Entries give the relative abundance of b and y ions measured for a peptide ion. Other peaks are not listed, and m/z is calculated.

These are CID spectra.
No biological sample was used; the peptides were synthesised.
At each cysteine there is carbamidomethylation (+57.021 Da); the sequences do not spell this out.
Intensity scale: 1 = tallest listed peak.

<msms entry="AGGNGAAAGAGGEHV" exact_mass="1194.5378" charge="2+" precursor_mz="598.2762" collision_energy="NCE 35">
<mz>255.15 300.13 313.65 357.15 384.19 428.19 441.21 498.23 499.23 505.74 534.25 539.74 562.76 569.27 570.26 626.29 627.28 697.33 698.32 755.34 768.36 839.40 896.42</mz>
<intensity>0.06 0.05 0.02 0.02 0.07 0.10 0.16 0.29 0.20 0.04 0.29 0.16 0.15 0.20 0.19 1.00 0.43 0.98 0.51 0.04 0.88 0.23 0.25</intensity>
<label>"y2" "b4" "y7²⁺" "b5" "y3" "b6" "y4" "y5" "b7" "y12²⁺" "y13²⁺" "b14²⁺" "y14²⁺" "y6" "b8" "y7" "b9" "y8" "b10" "b11" "y9" "y10" "y11"</label>
</msms>

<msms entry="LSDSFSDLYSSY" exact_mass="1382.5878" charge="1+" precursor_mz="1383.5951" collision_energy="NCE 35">
<mz>403.18 519.21 550.25 632.29 637.28 747.32 752.31 834.35 865.39 981.42 1028.46 1068.45 1115.49 1183.48 1202.52 1270.51</mz>
<intensity>0.01 0.02 0.09 0.04 0.05 0.03 0.24 0.09 0.46 0.04 1.00 0.05 0.36 0.04 0.52 0.01</intensity>
<label>"b4" "y4" "b5" "y5" "b6" "y6" "b7" "y7" "b8" "y8" "b9" "y9" "b10" "y10" "b11" "y11"</label>
</msms>

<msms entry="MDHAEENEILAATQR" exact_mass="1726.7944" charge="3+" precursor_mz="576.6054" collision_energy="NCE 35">
<mz>175.12 228.09 238.13 247.07 273.65 292.61 303.18 330.20 357.13 384.13 386.74 404.23 414.15 451.26 455.17 475.26 478.67 508.28 535.22 546.30 584.21 591.76 627.28 637.32 659.38 662.80 713.26 713.32 772.47 777.35 798.88 827.30 901.51 956.34 1015.55 1069.43 1182.51 1253.55 1324.58</mz>
<intensity>0.01 0.01 0.01 0.01 0.01 0.01 0.11 0.14 0.01 0.01 0.06 0.35 0.01 0.01 0.01 0.62 0.16 0.01 1.00 0.73 0.03 0.56 0.84 0.01 0.61 0.43 0.17 0.17 0.06 0.07 0.01 0.02 0.01 0.20 0.01 0.22 0.02 0.01 0.01</intensity>
<label>"y1" "b4²⁺" "y4²⁺" "b2" "y5²⁺" "b5²⁺" "y2" "y6²⁺" "b6²⁺" "b3" "y7²⁺" "y3" "b7²⁺" "y8²⁺" "b4" "y4" "b8²⁺" "y9²⁺" "b9²⁺" "y5" "b5" "b10²⁺" "b11²⁺" "y11²⁺" "y6" "b12²⁺" "b6" "b13²⁺" "y7" "b14²⁺" "y14²⁺" "b7" "y8" "b8" "y9" "b9" "b10" "b11" "b12"</label>
</msms>

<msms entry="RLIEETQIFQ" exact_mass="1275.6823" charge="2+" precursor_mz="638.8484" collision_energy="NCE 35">
<mz>270.19 294.14 321.18 383.28 407.23 435.74 492.28 512.32 535.29 565.81 641.36 742.41 765.38 870.47 894.42 983.55 1007.50 1130.62</mz>
<intensity>0.01 0.53 0.01 0.07 0.07 0.02 0.10 0.06 0.05 0.59 0.01 0.06 0.02 0.18 0.05 1.00 0.01 0.50</intensity>
<label>"b2" "y2" "b5²⁺" "b3" "y3" "b7²⁺" "b8²⁺" "b4" "y4" "b9²⁺" "b5" "b6" "y6" "b7" "y7" "b8" "y8" "b9"</label>
</msms>